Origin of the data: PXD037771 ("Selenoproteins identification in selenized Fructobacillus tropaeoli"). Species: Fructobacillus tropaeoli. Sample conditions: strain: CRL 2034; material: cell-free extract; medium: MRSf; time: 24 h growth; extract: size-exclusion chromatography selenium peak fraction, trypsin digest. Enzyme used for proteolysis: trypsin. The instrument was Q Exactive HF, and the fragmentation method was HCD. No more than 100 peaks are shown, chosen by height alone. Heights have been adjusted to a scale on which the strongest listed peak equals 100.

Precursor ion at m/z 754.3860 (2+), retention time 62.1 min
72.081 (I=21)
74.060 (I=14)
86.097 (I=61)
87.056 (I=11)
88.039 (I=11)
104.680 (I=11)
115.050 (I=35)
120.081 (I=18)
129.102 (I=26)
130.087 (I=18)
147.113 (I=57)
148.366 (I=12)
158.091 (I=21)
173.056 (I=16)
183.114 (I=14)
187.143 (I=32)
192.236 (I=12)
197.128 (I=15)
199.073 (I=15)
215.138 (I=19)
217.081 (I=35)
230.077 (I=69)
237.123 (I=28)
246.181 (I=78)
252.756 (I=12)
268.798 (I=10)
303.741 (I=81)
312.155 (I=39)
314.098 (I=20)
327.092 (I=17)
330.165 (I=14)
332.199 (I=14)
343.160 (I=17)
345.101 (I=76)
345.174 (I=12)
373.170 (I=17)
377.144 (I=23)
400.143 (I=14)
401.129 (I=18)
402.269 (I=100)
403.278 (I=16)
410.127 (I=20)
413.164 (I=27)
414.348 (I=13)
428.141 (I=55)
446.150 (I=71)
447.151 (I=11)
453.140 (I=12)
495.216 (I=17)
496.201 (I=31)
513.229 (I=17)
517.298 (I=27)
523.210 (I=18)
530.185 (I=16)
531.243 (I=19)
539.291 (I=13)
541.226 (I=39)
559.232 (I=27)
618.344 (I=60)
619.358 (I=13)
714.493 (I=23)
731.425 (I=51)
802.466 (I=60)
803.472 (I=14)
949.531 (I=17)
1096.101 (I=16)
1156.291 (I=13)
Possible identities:
* GGDDTLFALTDGVVK 0.99
Modifications: none | Explained intensity: 69% | Bond coverage: 12 of 14 | Taxon: Fructobacillus tropaeoli | Measured neutral mass: 1506.757 Da | Residues whose order the peaks leave open: G12-V13
Peak annotations: [(147.113, "y1"), (246.181, "y2"), (402.269, "y4"), (517.298, "y5"), (618.344, "y6"), (731.425, "y7"), (802.466, "y8"), (949.531, "y9"), (115.050, "b2"), (230.077, "b3"), (345.101, "b4"), (446.150, "b5"), (559.232, "b6"), (129.102, "y1-H2O"), (130.087, "y1-NH3"), (327.092, "b4-H2O"), (428.141, "b5-H2O"), (541.226, "b6-H2O"), (87.056, "a2"), (531.243, "a6"), (173.056, "int(GD)"), (187.143, "int(TL-CO)"), (197.128, "int(TL-H2O)"), (199.073, "int(DT-H2O)"), (215.138, "int(TL)"), (217.081, "int(DT)"), (312.155, "int(DTL-H2O)"), (330.165, "int(DTL)"), (332.199, "int(LFA)"), (373.170, "int(TDGV)"), (72.081, "immonium V"), (74.060, "immonium T"), (86.097, "immonium L/I"), (88.039, "immonium D"), (120.081, "immonium F"), (447.151, "b5 isotope"), (803.472, "y8 isotope")]